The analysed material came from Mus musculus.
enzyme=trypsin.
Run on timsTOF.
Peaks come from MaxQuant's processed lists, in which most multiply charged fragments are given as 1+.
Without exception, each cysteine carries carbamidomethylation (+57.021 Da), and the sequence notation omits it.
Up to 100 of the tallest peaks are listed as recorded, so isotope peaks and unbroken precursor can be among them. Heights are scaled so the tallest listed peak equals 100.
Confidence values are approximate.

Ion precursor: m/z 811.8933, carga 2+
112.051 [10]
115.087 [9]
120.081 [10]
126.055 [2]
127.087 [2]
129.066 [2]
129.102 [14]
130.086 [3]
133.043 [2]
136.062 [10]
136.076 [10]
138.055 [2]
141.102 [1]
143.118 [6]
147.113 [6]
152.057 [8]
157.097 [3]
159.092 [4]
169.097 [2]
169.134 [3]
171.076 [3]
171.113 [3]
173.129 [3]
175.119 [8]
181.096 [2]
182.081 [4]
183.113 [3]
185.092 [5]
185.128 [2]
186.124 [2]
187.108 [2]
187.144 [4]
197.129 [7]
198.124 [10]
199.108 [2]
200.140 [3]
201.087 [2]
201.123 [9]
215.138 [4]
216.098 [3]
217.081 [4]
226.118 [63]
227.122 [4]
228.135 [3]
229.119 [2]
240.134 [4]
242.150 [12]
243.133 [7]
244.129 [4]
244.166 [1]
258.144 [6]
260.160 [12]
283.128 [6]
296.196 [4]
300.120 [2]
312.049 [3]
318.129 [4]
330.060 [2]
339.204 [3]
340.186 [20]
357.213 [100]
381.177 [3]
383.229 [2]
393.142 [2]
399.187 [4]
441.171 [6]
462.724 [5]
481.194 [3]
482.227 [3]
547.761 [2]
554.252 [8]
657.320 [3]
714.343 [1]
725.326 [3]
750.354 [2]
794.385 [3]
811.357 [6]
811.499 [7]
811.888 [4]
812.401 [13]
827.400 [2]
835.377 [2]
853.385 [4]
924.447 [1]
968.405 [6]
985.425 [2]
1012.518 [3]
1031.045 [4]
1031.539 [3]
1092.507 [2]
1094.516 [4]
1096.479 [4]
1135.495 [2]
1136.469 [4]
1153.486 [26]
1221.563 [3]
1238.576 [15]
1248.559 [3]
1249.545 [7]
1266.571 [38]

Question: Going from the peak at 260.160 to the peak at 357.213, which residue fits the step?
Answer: A residue mass of 97.053, that of proline (P), matches the observed gap of 97.053.

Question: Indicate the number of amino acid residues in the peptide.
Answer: It contains 15 residues.

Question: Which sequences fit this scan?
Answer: SSHELGNQDQGIPQL
Assignment confidence: 99%

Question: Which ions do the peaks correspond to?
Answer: 242.150 y2-H2O, 243.133 y2-NH3, 260.160 y2, 339.204 y3-H2O, 340.186 y3-NH3, 357.213 y3, 441.171 b4, 554.252 b5, 725.326 b7, 811.888 precursor 2+, 835.377 b8-H2O, 853.385 b8, 968.405 b9, 1012.518 y9, 1096.479 b10, 1135.495 b11-H2O, 1136.469 b11-NH3, 1153.486 b11, 1238.576 a12, 1248.559 b12-H2O, 1249.545 b12-NH3, 1266.571 b12

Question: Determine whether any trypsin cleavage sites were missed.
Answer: No site was missed.

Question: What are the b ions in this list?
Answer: b4, b5, b7, b8, b9, b10, b11 and b12.

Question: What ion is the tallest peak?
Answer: m/z: 357.213 | Ion: y3 | Description: the last 3 residues (PQL), charge 1+